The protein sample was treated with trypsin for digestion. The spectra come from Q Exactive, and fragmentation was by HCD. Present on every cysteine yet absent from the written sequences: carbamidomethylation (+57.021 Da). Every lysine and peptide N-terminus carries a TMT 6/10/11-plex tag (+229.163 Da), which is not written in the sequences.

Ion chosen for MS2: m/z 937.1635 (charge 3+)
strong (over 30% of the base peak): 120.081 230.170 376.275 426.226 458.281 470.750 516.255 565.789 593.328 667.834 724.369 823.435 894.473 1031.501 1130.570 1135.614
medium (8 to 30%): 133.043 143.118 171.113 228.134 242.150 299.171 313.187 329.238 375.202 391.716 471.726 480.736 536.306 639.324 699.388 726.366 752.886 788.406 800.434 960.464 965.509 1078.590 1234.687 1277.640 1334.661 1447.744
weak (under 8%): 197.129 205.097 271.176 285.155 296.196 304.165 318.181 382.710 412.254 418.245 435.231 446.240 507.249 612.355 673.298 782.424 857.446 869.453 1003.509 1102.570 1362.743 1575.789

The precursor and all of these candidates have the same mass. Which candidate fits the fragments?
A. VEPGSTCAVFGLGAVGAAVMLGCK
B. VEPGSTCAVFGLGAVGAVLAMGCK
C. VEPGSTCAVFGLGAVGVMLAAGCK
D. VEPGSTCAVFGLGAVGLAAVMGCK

(D)
Count of matched b and y ions: 19 for A, 20 for B, 19 for C and 23 for D.

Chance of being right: 0.99
Matched peaks:
ion	m/z
imm F	120.08
imm C(cam)	133.04
int(AV-CO)	143.12
int(AV)	171.11
int(FG)	205.10
int(GLG)	228.13
intact tag	230.17
int(LGA)	242.15
int(GAVG)	285.16
int(GLGA)	299.17
int(VFG)	304.17
int(GLAA)	313.19
int(AVF)	318.18
b1+	329.24
int(AVFG)	375.20
y1+	376.28
b2+	458.28
y2+	536.31
y3+	593.33
b4+	612.36
b5+	699.39
y4+	724.37
b6-H2O+	782.42
b6+	800.43
y5+	823.44
y6+	894.47
b7+	960.46
y7+	965.51
a8+	1003.51
b8+	1031.50
y8+	1078.59
a9+	1102.57
b9+	1130.57
y9+	1135.61
y10+	1234.69
b10+	1277.64
b11+	1334.66
y12+	1362.74
b12+	1447.74
b14+	1575.79